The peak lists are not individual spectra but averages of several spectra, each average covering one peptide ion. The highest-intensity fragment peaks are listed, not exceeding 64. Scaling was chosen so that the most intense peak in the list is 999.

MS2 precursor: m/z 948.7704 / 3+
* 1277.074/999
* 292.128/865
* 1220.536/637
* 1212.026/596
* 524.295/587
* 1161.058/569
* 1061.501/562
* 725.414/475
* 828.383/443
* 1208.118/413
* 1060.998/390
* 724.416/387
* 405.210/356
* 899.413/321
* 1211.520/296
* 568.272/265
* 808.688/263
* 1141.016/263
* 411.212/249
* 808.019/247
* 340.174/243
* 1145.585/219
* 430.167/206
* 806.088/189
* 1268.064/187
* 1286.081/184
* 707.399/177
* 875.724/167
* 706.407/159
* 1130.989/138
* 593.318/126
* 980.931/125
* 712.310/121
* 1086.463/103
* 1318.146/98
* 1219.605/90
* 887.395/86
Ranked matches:
1) LC[+57.0215]PATDGIAQFNEVGHTFSSGSYLC[+57.0215]I (confidence 0.90)
PTMs: carbamidomethylation on C2 and carbamidomethylation on C25
Calculated mass: 2843.2895 Da
Residues the ladder does not order: L1-C2, P3-I8, Q10-S20, G21-S22, C25-I26
Interpreted peaks:
* 1277.074/999 (b24^2)
* 292.128/865 (y2)
* 1220.536/637 (b23^2)
* 1212.026/596 (b23-NH3^2)
* 524.295/587 (unassigned)
* 1161.058/569 (unassigned)
* 1061.501/562 (unassigned)
* 725.414/475 (unassigned)
* 828.383/443 (b8)
* 1208.118/413 (unassigned)
* 1060.998/390 (unassigned)
* 724.416/387 (unassigned)
* 405.210/356 (y3)
* 899.413/321 (b9)
* 1211.520/296 (b23-H2O^2)
* 568.272/265 (y4)
* 808.688/263 (unassigned)
* 1141.016/263 (unassigned)
* 411.212/249 (unassigned)
* 808.019/247 (unassigned)
* 340.174/243 (unassigned)
* 1145.585/219 (unassigned)
* 430.167/206 (int(C[+57.0215]PAT))
* 806.088/189 (unassigned)
* 1268.064/187 (b24-H2O^2)
* 1286.081/184 (y24^2)
* 707.399/177 (unassigned)
* 875.724/167 (unassigned)
* 706.407/159 (unassigned)
* 1130.989/138 (unassigned)
* 593.318/126 (unassigned)
* 980.931/125 (unassigned)
* 712.310/121 (y6)
* 1086.463/103 (b21-H2O^2)
* 1318.146/98 (unassigned)
* 1219.605/90 (unassigned)
* 887.395/86 (unassigned)

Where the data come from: organism=Zea mays. The peptide ions were fragmented by CID.